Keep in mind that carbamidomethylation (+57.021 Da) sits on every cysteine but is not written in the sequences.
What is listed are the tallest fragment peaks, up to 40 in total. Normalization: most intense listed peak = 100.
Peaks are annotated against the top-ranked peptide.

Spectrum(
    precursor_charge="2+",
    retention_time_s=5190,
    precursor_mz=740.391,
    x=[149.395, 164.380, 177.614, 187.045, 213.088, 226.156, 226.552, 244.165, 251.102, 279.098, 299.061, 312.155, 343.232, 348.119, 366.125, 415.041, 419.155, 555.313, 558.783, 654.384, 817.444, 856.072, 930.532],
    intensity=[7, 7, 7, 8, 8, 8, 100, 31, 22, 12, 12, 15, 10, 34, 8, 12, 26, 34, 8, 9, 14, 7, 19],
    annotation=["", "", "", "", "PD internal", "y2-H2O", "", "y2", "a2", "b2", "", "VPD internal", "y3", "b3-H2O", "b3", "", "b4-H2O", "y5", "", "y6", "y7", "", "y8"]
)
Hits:
1. DYSAILYVPDVPK, 0.99
Molecular formula: C70H106N14O21 | Share of listed intensity explained: 60% | Bond coverage: 8 of 12 | Source protein: DUF3352 domain-containing protein (Ferpe_0978, H9UC45) | Protein positions: 29-41 | Protein's organism: Fervidobacterium pennivorans | Stretches of unproven order: D1-Y2, A4-I5, P9-D10, P12-K13

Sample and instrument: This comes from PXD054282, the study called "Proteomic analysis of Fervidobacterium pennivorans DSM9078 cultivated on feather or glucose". Species sampled: Fervidobacterium pennivorans DSM 9078. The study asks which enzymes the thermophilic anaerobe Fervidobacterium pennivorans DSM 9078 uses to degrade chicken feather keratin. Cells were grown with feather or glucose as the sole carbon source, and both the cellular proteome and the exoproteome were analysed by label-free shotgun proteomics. Conditions of this sample: strain: DSM 9078; genome: CP003260. Proteins were proteolysed with trypsin. What were the spectra measured on? Orbitrap Exploris 480.